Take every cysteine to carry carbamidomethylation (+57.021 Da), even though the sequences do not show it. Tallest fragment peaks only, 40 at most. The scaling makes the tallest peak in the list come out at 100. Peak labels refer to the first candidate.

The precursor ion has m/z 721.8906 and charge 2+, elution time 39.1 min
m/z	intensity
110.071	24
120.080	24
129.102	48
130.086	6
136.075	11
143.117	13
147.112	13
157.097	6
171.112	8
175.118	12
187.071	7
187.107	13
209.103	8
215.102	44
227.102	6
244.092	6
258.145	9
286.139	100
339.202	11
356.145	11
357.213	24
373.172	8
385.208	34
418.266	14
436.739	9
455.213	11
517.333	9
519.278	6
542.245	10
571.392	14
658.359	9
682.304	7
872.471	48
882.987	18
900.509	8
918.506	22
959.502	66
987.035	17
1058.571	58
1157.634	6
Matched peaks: -
Ranked matches: unidentified

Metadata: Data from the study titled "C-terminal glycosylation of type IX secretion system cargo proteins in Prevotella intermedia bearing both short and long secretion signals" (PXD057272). Source species: Prevotella intermedia ATCC 25611 = DSM 20706. Digestion was done with trypsin. What were the spectra measured on? Orbitrap Fusion Lumos.